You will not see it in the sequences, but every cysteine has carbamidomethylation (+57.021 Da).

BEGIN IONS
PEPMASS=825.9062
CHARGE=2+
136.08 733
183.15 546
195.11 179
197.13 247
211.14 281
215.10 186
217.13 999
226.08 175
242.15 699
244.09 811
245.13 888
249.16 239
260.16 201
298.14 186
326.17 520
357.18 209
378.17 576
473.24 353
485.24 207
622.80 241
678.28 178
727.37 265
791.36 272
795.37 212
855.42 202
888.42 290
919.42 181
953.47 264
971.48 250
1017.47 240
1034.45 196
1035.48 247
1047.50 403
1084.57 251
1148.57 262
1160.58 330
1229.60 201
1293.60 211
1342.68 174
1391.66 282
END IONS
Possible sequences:
- FPLDGM[Oxidation]TKEIQDQL [90%]
PTMs: oxidation on M6 | Mass error: +0.5 ppm | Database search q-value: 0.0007 | Protein match: Probable arginine kinase F46H5.3 (F46H5.3, Q10454) | Location: 209-222 | Precursor neutral mass: 1649.798 Da | Stretches of unproven order: F1-P2, G5-E9, Q11-D12, Q13-L14
Peak assignments: a2 217.13; y2-H2O 242.15; b2 245.13; y2 260.16; internal-PLD 326.17; y3-H2O 357.18; b4 473.24; y4-H2O 485.24; y6-H2O 727.37; b9-CH4SO 971.48; b9-H2O 1017.47; b9 1035.48; b10-CH4SO 1084.57; b10 1148.57; y11-CH4SO 1229.60; y11 1293.60; y12-CH4SO 1342.68; b12 1391.66

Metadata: Sample source (organism): Caenorhabditis elegans. Sample conditions: strain: syp-4::ha(ie29); gfp::cosa-1(meIs8); genotype: HA-tagged SYP-4, GFP-tagged COSA-1; material: meiotic nuclei from germline; time: young adult (48 hours after L1); medium: peptone-enriched nematode growth medium with E. coli OP50; treatment: bait: anti-HA antibody (SYP-4::HA); extract: anti-HA immunoprecipitation, in-gel digestion. Enzyme used for proteolysis: chymotrypsin.